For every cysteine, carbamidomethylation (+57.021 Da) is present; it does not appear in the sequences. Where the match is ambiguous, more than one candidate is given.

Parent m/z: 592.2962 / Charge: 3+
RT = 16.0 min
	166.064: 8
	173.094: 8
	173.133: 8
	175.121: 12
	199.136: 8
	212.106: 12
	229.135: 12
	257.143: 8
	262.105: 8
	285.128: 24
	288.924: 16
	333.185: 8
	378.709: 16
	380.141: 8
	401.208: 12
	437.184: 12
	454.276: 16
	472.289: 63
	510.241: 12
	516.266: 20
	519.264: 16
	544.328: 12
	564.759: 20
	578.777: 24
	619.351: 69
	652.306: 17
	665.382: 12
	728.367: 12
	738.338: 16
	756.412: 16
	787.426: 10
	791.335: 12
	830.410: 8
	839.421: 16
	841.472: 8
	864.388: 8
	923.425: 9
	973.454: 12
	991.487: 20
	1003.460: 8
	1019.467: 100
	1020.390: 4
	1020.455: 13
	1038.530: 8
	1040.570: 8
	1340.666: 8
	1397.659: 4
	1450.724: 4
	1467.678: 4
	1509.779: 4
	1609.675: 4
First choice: LDTHRDGSHHFPISR (probable)
Chemical formula: C76H115N27O23 | Monoisotopic mass: 1773.8659 Da
Peak annotations: 175.121 (y1) | 378.709 (y6²⁺) | 454.276 (y4-H2O) | 472.289 (y4) | 510.241 (b9²⁺) | 519.264 (y9²⁺) | 578.777 (b10²⁺) | 619.351 (y5) | 652.306 (b11²⁺) | 738.338 (b6) | 756.412 (y6) | 864.388 (b8-H2O) | 1019.467 (b9)

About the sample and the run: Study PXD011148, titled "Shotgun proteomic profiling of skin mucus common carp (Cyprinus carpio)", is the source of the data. The sample is from Cyprinus carpio. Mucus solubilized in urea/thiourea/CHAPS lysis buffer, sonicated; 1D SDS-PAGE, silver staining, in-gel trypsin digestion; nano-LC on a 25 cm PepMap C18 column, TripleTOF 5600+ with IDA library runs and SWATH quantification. Experimental condition: material: skin mucus; treatment: Ichthyophthirius multifiliis exposure by cohabitation; time: 9 days post-exposure; group: exposed 9 days. Proteolysis was carried out with trypsin. Analysis was carried out on TripleTOF 5600.